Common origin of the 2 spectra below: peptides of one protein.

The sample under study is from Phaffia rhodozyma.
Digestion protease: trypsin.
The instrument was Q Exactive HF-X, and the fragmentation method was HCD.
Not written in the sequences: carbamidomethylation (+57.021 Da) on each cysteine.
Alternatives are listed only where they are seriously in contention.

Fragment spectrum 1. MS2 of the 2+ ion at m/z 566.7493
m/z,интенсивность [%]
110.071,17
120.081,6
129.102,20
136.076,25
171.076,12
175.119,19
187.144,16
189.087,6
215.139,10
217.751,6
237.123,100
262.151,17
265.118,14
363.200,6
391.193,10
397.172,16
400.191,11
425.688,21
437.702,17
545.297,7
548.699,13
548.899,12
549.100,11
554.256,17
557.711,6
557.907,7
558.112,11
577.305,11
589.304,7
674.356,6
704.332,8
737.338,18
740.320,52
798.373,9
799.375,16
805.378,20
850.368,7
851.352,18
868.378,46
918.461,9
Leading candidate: TYQGEYESR
Est. probability: 0.99
Alternative assignments: none
Ion assignments:
  136.076 Imm-Y
  175.119 y1
  237.123 a2
  262.151 y2
  265.118 b2
  391.193 y3
  425.688 y7-H2O++
  554.256 y4
  740.320 y6
  850.368 y7-H2O
  851.352 y7-NH3
  868.378 y7

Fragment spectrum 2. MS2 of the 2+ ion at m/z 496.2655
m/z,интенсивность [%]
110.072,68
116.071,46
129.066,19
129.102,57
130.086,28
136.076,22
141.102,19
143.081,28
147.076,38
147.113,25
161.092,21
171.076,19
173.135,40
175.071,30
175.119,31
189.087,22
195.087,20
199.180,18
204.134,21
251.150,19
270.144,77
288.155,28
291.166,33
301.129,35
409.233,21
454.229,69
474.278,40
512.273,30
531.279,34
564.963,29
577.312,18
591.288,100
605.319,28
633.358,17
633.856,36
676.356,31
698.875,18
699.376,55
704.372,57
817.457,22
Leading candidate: SSLIHYSGK
Est. probability: 0.99
Alternative assignments: none
Ion assignments:
  110.072 Imm-H
  129.102 y1-H2O
  130.086 y1-NH3
  136.076 Imm-Y
  147.076 a2
  147.113 y1
  175.071 b2
  204.134 y2
  251.150 int(IH)
  270.144 b3-H2O
  288.155 b3
  291.166 y3
  301.129 int(HY)
  409.233 y7++
  454.229 y4
  591.288 y5
  704.372 y6
  817.457 y7

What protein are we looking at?
Oxysterol-binding protein (A0A0F7SVL9).

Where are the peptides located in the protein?
SSLIHYSGK (231-239), TYQGEYESR (297-305).

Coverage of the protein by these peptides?
Together they cover 18 out of 393 residues (5%).